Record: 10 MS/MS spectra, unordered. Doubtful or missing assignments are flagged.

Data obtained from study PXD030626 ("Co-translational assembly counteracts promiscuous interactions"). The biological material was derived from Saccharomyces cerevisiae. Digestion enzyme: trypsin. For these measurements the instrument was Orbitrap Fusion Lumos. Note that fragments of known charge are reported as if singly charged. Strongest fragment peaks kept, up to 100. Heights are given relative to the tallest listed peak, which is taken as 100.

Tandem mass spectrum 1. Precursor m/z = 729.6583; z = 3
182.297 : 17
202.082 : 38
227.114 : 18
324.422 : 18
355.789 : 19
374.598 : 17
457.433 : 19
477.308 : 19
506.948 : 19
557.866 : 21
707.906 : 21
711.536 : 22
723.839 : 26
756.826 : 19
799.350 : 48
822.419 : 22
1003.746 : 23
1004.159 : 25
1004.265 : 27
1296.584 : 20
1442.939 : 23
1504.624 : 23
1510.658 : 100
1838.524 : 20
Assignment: SNTSTVSPM[Oxidation]EEADTKETSEK
Conf.: 60%
Interpreted peaks: 1510.658 is y13; 799.350 is y14 2+; 202.082 is b2; 822.419 is y7

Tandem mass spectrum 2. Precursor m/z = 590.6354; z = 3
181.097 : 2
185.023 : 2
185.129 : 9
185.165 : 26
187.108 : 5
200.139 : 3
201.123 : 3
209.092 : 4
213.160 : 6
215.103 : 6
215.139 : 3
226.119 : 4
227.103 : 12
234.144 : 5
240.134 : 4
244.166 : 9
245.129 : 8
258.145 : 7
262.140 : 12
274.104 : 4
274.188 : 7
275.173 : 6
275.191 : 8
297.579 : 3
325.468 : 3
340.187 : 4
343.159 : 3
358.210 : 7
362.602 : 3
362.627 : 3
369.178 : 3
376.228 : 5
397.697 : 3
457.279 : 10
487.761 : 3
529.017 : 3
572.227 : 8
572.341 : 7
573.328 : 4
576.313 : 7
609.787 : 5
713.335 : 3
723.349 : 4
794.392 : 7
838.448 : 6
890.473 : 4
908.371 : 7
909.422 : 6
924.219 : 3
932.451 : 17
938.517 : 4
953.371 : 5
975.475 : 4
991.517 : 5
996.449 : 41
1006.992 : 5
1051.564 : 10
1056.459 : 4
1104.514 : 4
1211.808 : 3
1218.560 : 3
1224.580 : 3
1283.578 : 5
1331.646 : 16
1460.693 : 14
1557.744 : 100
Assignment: LVPELNEKDDDQVQK
Conf.: 99%
Precursor mass error: +0.0 ppm; Cleavages seen: 7 of 14; Order not shown by the fragments: L1-V2, K8-V13, Q14-K15
Interpreted peaks: 1557.744 is y13; 185.165 is a2; 1331.646 is y11; 1460.693 is y12; 258.145 is y2-NH3; 213.160 is b2; 275.173 is y2; 609.787 is y10 2+; 975.475 is y8; 340.187 is int PEL; 1104.514 is y9; 1218.560 is y10; 343.159 is int DQV

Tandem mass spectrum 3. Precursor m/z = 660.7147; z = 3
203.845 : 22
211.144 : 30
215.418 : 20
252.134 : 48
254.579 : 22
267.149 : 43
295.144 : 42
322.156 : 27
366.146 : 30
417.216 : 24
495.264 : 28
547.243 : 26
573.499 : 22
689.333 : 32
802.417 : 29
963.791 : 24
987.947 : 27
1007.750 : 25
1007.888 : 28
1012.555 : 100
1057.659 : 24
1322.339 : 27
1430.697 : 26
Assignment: TLMSPIVILPLLGNSQGAR
Conf.: 60%
Interpreted peaks: 1012.555 is y10; 689.333 is y7; 802.417 is y8

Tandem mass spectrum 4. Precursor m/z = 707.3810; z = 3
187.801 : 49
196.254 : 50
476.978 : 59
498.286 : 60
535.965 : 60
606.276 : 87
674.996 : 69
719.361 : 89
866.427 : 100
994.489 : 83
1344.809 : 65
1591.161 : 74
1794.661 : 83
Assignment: FVQSLDLPLLQFISNEEK
Conf.: 60%
Interpreted peaks: 866.427 is y7; 719.361 is y6; 606.276 is y5; 994.489 is y8

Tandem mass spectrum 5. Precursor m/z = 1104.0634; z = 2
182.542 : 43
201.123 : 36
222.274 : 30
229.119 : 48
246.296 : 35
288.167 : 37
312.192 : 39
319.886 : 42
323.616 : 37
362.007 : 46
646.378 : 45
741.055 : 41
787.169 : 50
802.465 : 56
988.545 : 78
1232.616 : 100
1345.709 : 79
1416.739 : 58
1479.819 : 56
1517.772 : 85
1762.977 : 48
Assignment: DIIGYQTAIEDWGVASLIDK
Conf.: 90%
Precursor mass error: -1.6 ppm; Cleavages seen: 8 of 19; Order not shown by the fragments: D1-I2, I3-Q6, E10-D11, G13-V14, A15-K20
Interpreted peaks: 1232.616 is y11; 1517.772 is y14; 1345.709 is y12; 988.545 is y9; 1416.739 is y13; 802.465 is y8; 229.119 is b2; 646.378 is y6; 201.123 is a2

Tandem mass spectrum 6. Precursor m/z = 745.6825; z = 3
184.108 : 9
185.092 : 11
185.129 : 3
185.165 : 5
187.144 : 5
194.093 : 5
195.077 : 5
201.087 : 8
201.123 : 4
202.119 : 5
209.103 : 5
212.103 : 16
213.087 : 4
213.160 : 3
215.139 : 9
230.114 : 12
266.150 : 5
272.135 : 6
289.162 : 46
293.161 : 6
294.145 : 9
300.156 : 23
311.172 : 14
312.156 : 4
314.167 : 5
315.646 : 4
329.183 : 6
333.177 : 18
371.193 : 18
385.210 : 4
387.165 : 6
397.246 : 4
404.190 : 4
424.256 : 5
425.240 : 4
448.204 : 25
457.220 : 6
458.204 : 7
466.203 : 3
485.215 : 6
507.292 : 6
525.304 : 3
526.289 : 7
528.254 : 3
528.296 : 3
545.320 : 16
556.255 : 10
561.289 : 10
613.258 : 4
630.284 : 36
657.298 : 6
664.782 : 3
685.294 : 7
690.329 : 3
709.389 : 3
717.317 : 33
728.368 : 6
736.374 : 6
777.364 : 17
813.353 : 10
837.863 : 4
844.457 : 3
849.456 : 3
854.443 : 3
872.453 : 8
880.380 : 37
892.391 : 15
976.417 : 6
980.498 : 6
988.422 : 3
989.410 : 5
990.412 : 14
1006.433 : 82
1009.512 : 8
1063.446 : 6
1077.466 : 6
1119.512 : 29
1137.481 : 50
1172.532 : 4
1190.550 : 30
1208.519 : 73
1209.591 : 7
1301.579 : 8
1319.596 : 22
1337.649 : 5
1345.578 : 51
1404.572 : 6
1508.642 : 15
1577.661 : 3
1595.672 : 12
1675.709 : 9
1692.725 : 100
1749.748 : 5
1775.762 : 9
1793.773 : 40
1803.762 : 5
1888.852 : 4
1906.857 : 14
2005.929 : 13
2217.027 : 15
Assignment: QTVLTPSYHAEQYSPEDNR
Conf.: 99%
Precursor mass error: +0.8 ppm; Cleavages seen: 14 of 18; Order not shown by the fragments: Q1-T2, E11-Q12, P15-E16, N18-R19
Interpreted peaks: 1692.725 is y14; 1208.519 is y10; 1345.578 is y11; 1137.481 is y9; 289.162 is y2; 1793.773 is y15; 880.380 is y7; 630.284 is y5; 717.317 is y6; 212.103 is b2-H2O; 1508.642 is y12; 1906.857 is y16; 311.172 is b3-H2O; 2005.929 is y17; 230.114 is b2; 1595.672 is y13; 185.092 is int PS; 556.255 is int PSYHA; 215.139 is int LT; 1775.762 is y15-H2O; 1675.709 is y14-NH3; 872.453 is b8-H2O; 1009.512 is b9-H2O; 201.087 is int AE; 1209.591 is b11-H2O; 526.289 is b5-NH3; 685.294 is int PSYHAE; 485.215 is int PSYH; 272.135 is y2-NH3; 387.165 is y3-NH3; 329.183 is b3; 202.119 is a2; 1337.649 is b12-H2O; 187.144 is int LT-CO; 424.256 is b4-H2O; 209.103 is int HA; 185.165 is int VL-CO; 201.123 is int TV; 312.156 is b3-NH3; 1888.852 is y16-H2O; 613.258 is y5-NH3; 837.863 is y14-H2O 2+; 404.190 is y3; 315.646 is y5 2+; 213.087 is b2-NH3; 425.240 is b4-NH3; 213.160 is int VL; 1577.661 is y13-H2O; 466.203 is int HAEQ; 709.389 is b7-H2O; 664.782 is y11-NH3 2+; 525.304 is b5-H2O

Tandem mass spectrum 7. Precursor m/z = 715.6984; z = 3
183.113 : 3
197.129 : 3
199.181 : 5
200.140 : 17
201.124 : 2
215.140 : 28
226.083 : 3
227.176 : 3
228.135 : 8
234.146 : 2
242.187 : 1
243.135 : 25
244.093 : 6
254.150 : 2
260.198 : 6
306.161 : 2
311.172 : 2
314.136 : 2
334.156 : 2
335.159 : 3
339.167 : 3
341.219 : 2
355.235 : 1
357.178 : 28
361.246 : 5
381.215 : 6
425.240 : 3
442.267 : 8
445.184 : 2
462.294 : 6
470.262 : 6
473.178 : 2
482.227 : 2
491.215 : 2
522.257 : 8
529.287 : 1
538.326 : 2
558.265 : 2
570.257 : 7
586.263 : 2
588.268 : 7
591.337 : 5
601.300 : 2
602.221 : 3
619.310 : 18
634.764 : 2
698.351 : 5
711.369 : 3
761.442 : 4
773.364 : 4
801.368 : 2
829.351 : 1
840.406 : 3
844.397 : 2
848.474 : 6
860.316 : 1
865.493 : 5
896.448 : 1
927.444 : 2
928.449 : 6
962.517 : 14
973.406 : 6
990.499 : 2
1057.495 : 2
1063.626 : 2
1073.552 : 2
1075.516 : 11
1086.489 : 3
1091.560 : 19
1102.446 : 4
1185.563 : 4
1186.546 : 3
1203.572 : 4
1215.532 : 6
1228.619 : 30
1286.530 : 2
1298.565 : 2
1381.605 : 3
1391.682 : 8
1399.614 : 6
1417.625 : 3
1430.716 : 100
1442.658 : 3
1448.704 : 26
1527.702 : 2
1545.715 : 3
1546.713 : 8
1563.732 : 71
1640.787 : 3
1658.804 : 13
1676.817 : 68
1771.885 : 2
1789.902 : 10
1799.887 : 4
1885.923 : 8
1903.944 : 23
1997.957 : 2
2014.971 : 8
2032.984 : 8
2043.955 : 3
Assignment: LENILNGYHENSGIETTLK
Conf.: 99%
Precursor mass error: -0.7 ppm; Cleavages seen: 14 of 18; Order not shown by the fragments: L1-E2, L5-N6, G13-I14, L18-K19
Interpreted peaks: 1228.619 is y11; 357.178 is b3; 215.140 is a2; 1448.704 is y13; 243.135 is b2; 1091.560 is y10; 200.140 is int NI-CO; 962.517 is y9; 1658.804 is y15-NH3; 1391.682 is y12; 228.135 is int NI; 2014.971 is y18-NH3; 442.267 is a4; 462.294 is y4; 260.198 is y2; 848.474 is y8; 470.262 is b4; 244.093 is int EN; 591.337 is y5; 199.181 is int IL-CO; 361.246 is y3; 761.442 is y7; 773.364 is y14-NH3 2+; 339.167 is b3-H2O; 226.083 is int EN-H2O; 227.176 is int IL; 1545.715 is y14-NH3; 341.219 is int NIL; 1771.885 is y16-NH3; 1073.552 is y10-H2O; 242.187 is y2-H2O

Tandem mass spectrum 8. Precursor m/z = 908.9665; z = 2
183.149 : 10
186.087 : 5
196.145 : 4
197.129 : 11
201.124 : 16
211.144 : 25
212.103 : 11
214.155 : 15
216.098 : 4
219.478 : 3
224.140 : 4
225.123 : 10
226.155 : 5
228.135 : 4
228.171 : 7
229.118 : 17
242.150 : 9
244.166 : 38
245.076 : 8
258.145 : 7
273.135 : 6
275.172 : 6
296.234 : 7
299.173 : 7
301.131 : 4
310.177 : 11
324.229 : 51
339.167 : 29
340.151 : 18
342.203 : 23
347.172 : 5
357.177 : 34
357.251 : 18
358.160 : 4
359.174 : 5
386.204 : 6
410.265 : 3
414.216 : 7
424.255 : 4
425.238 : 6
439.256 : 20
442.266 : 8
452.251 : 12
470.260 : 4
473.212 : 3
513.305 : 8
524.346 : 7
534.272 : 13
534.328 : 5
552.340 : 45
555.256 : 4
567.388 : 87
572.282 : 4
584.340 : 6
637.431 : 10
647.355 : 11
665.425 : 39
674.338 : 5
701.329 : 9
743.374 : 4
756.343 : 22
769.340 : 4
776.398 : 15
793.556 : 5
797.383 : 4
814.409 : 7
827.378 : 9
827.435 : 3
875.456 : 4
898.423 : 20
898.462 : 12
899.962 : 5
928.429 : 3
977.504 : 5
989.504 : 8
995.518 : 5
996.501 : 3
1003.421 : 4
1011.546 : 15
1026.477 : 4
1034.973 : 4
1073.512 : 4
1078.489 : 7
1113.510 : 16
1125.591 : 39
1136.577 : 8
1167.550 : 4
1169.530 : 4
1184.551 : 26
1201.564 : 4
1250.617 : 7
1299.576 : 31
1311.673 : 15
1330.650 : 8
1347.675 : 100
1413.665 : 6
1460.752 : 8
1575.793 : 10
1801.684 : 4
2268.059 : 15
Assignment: QIDIPNFNVEIMQQK
Conf.: 99%
Precursor mass error: -0.3 ppm; Cleavages seen: 11 of 14; Order not shown by the fragments: Q1-I2, M12-Q13, Q14-K15
Interpreted peaks: 1347.675 is y11; 357.177 is b3; 339.167 is b3-H2O; 342.203 is int IDI; 439.256 is int IDIP; 340.151 is b3-NH3; 214.155 is a2; 776.398 is y6; 534.272 is y4; 452.251 is b4-H2O; 647.355 is y5; 1575.793 is y13; 225.123 is b2-NH3; 701.329 is int PNFNVE; 242.150 is b2; 442.266 is a4; 1460.752 is y12; 1330.650 is y11-NH3; 989.504 is y8; 1136.577 is y9; 258.145 is y2-NH3; 1250.617 is y10; 386.204 is y3-NH3; 275.172 is y2; 674.338 is y11 2+; 359.174 is int PNF; 899.962 is p-H2O 2+; 572.282 is int PNFNV; 470.260 is b4; 875.456 is y7; 224.140 is b2-H2O; 473.212 is int PNFN

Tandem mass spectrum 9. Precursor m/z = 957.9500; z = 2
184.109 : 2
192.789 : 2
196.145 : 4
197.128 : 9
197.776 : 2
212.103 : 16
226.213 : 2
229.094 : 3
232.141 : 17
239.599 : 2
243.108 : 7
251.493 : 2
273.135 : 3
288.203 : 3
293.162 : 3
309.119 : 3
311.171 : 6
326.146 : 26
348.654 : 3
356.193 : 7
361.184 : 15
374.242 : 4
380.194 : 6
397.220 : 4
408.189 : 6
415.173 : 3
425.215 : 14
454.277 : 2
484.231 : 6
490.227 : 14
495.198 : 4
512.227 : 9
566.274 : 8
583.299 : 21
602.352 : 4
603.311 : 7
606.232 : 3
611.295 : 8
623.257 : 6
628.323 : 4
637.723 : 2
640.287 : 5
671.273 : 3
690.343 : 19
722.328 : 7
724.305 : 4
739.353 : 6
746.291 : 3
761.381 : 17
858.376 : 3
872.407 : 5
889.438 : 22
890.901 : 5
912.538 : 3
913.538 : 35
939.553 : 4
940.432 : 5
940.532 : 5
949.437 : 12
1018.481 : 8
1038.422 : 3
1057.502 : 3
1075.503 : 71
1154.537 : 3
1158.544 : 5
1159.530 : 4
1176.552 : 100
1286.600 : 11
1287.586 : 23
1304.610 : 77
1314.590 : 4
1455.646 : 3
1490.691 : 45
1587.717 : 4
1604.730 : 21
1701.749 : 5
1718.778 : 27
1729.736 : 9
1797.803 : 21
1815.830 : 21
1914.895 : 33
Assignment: VPNNWQTGEQASLEEGR
Conf.: 99%
Precursor mass error: -0.7 ppm; Cleavages seen: 15 of 16; Order not shown by the fragments: G16-R17
Interpreted peaks: 1176.552 is y11; 1304.610 is y12; 1075.503 is y10; 1490.691 is y13; 1914.895 is p; 1718.778 is y15; 326.146 is int PNN; 1287.586 is y12-NH3; 889.438 is y8; 1815.830 is y16; 1797.803 is y16-H2O; 583.299 is a5; 1604.730 is y14; 690.343 is y6; 232.141 is y2; 761.381 is y7; 212.103 is int PN; 361.184 is y3; 425.215 is b4; 490.227 is y4; 949.437 is p-NH3 2+; 1286.600 is y12-H2O; 512.227 is int PNNW; 197.128 is b2; 1018.481 is y9; 611.295 is b5; 722.328 is b6-NH3; 603.311 is y5; 311.171 is b3; 739.353 is b6; 408.189 is b4-NH3; 1701.749 is y15-NH3; 640.287 is int PNNWQ; 1158.544 is y11-H2O; 872.407 is y8-NH3; 1159.530 is y11-NH3; 397.220 is a4; 1587.717 is y14-NH3; 1057.502 is y10-H2O; 293.162 is b3-H2O; 229.094 is int NN; 415.173 is int NNW; 184.109 is int PN-CO

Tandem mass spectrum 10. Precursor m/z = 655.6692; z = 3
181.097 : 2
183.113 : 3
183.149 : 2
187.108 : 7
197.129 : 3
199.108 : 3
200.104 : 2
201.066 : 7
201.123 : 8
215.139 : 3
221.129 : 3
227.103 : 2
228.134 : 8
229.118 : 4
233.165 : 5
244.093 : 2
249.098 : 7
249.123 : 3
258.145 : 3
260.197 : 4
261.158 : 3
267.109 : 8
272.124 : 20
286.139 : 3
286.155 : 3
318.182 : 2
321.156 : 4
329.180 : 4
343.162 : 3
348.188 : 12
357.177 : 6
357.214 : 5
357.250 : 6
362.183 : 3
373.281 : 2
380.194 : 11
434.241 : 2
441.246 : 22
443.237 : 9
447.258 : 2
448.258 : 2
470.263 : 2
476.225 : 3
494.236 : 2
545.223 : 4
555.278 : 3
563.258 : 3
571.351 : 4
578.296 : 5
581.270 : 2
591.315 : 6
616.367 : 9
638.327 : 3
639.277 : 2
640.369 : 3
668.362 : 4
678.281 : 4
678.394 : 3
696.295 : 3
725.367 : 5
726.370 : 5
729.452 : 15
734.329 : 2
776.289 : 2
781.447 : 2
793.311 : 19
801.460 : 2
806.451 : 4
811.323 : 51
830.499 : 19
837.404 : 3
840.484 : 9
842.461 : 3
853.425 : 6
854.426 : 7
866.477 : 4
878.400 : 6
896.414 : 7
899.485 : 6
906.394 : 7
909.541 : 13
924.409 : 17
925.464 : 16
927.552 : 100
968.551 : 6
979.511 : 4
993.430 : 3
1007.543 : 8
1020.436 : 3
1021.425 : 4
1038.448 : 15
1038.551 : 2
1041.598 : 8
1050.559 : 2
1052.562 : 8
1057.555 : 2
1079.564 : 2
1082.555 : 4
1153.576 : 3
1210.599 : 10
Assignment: EHLNSDDLNPTLNELLK
Conf.: 99%
Precursor mass error: +0.3 ppm; Cleavages seen: 13 of 16; Order not shown by the fragments: E1-H2, N13-E14, L16-K17
Interpreted peaks: 927.552 is y8; 811.323 is b7; 793.311 is b7-H2O; 830.499 is y7; 924.409 is b8; 729.452 is y6; 1038.448 is b9; 909.541 is y8-H2O; 380.194 is b3; 616.367 is y5; 228.134 is int LN; 201.123 is int DL-CO; 267.109 is b2; 1041.598 is y9; 896.414 is a8; 249.098 is b2-H2O; 906.394 is b8-H2O; 357.177 is int LNE; 260.197 is y2; 229.118 is int DL; 668.362 is int PTLNEL; 678.281 is b6-H2O; 1021.425 is b9-NH3; 329.180 is int TLN; 696.295 is b6; 555.278 is int PTLNE; 215.139 is int TL; 343.162 is int DLN; 476.225 is b4-H2O; 1020.436 is b9-H2O; 563.258 is b5-H2O; 197.129 is int TL-H2O; 362.183 is b3-H2O; 199.108 is int PT; 494.236 is b4; 244.093 is int NE; 181.097 is int PT-H2O; 373.281 is y3; 581.270 is b5; 470.263 is int LNEL